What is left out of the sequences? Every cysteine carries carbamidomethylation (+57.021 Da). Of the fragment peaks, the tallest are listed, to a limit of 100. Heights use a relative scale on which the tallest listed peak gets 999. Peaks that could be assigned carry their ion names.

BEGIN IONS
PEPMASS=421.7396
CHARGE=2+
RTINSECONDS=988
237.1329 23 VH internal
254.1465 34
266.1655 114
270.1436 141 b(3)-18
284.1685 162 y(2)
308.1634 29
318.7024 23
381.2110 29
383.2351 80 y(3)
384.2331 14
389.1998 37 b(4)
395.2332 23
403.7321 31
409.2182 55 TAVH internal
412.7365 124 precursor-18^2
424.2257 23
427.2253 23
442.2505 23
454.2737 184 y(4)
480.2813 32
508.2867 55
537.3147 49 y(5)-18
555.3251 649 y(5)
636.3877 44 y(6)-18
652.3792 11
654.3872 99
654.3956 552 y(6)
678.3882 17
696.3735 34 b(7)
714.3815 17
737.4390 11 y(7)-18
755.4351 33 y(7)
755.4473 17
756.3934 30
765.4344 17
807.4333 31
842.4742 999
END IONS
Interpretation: STVTAVHK
Confidence: 99%
Chemical formula: C36H63N11O12
Monoisotopic mass: 841.4658 Da
Precursor mass error: -1.3 ppm
Explained intensity: 56%
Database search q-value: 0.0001
Measured neutral mass: 841.465 Da

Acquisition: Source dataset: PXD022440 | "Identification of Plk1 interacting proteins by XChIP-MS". Species sampled: Xenopus laevis. Recorded for this sample: material: chromatin immunoprecipitate from sperm nuclei replicated in egg extract; extract: formaldehyde cross-linked chromatin immunoprecipitation, in-gel tryptic digest. Protein cleavage by trypsin. The mass spectrometer was TripleTOF 4600.